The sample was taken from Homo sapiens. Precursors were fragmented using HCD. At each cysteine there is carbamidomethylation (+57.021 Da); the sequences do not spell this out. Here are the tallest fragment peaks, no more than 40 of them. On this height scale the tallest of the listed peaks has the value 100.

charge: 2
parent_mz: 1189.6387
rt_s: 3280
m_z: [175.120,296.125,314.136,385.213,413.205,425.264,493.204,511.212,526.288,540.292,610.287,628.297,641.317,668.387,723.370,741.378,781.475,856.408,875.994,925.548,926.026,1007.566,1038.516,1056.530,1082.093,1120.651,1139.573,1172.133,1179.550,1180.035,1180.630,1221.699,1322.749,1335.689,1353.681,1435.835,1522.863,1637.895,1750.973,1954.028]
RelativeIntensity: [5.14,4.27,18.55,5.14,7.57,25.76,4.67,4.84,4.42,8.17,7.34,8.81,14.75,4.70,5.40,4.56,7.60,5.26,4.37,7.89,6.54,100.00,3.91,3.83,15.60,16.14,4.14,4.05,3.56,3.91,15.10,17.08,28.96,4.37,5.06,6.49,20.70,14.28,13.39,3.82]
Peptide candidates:
* GSAPTDVLDSLTTIPELKDHLR (confidence 99%)
Modified residues: none
Formula: C103H172N28O36
Matched intensity: 90%
Backbone bonds with an ion: 14 of 21
From protein: Fermitin family homolog 3 (FERMT3, Q86UX7)
Stretches of unproven order: G1-A3, P4-V7, P15-E16, H20-L21
Interpreted peaks: 175.120 (y1+) | 296.125 (int(PTD-H2O)) | 314.136 (int(PTD)) | 413.205 (int(PTDV)) | 425.264 (y3+) | 511.212 (b6-H2O+) | 526.288 (int(PTDVL)) | 540.292 (y4+) | 610.287 (b7-H2O+) | 628.297 (b7+) | 641.317 (int(PTDVLD)) | 668.387 (y5+) | 723.370 (b8-H2O+) | 741.378 (b8+) | 781.475 (y6+) | 856.408 (b9+) | 875.994 (y15++) | 1007.566 (y8+) | 1038.516 (b11-H2O+) | 1056.530 (b11+) | 1082.093 (y19++) | 1120.651 (y9+) | 1139.573 (b12-H2O+) | 1180.630 (p-H2O++) | 1221.699 (y10+) | 1322.749 (y11+) | 1435.835 (y12+) | 1522.863 (y13+) | 1637.895 (y14+) | 1750.973 (y15+) | 1954.028 (b19+)